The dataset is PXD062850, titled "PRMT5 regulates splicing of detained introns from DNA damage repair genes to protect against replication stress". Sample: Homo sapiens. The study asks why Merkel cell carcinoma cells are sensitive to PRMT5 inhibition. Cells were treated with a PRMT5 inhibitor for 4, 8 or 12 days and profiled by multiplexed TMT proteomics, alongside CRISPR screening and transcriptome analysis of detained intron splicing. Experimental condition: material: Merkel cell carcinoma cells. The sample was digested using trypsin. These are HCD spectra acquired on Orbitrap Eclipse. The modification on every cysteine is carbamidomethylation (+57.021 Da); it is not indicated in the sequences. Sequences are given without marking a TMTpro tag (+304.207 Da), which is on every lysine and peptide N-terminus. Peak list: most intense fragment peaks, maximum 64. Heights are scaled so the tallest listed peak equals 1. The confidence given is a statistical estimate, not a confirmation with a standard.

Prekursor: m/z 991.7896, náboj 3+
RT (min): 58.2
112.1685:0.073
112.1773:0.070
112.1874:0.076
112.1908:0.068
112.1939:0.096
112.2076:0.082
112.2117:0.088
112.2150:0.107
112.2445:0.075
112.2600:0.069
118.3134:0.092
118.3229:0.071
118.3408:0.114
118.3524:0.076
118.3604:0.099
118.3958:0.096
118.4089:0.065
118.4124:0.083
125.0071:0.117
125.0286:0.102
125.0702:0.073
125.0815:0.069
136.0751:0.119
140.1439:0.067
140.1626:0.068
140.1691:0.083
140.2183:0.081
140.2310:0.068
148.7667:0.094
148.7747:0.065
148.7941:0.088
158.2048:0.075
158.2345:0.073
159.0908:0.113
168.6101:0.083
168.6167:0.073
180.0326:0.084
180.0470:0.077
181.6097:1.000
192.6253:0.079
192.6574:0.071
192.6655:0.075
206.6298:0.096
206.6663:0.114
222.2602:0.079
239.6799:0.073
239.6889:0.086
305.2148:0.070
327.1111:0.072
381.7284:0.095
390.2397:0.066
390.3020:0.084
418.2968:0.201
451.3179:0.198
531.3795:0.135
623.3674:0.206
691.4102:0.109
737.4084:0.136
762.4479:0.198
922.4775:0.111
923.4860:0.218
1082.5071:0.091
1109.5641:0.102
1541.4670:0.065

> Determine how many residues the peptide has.
Number of residues: 19.

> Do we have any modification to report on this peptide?
No.

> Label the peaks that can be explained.
y1 +K 451.3179
y3 +GD 623.3674
y4 +N 737.4084
y5 +W 923.4860
y6 +W 1109.5641
b1 +I 418.2968
b2 +L 531.3795
b3 +C 691.4102
b4 +A 762.4479
b5 +C 922.4775
b6 +C 1082.5071
a1 390.3020
Y immonium 136.0751
W immonium 159.0908
whole tag 305.2148

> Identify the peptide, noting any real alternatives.
ILCACCSTSCPSYWWNGDK 99%